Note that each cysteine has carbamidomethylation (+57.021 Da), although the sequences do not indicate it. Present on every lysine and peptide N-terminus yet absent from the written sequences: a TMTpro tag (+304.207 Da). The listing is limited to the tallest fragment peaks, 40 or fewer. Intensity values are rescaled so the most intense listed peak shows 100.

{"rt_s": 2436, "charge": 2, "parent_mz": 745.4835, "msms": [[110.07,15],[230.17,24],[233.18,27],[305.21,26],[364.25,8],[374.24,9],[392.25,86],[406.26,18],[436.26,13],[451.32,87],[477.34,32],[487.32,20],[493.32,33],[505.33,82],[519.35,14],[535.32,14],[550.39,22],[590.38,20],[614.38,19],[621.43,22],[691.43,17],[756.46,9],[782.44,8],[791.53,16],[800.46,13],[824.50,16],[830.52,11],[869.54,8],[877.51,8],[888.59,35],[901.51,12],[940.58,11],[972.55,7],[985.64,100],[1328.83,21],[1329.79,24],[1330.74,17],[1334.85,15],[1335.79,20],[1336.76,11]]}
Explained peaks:
  451.32 y1
  550.39 y2
  621.43 y3
  791.53 y5
  888.59 y6
  985.64 y7
  493.32 y7^2
  392.25 b1
  505.33 b2
  756.46 b5
  869.54 b6
  940.58 b7
  487.32 b2-H2O
  364.25 a1
  477.34 a2
  436.26 int PPGLA
  535.32 int PPGLAV
  305.21 tag ion
Peptide candidates:
* SLPPGLAVK (confidence 99%)
Mods: only the fixed ones
Elemental formula: C57[13C]14H122N12[15N]4O17
Mass error: -0.0 ppm
Explained intensity: 64%
Neutral mass: 1488.952 Da
Order not shown by the fragments: none

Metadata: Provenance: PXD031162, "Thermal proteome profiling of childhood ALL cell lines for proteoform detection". organism=Homo sapiens. Sample conditions: material: cells; health: childhood B cell precursor acute lymphoblastic leukemia; extract: soluble protein after heat treatment; fraction: 56. Proteins were digested with trypsin. Precursors were fragmented using HCD; instrument: Q Exactive HF.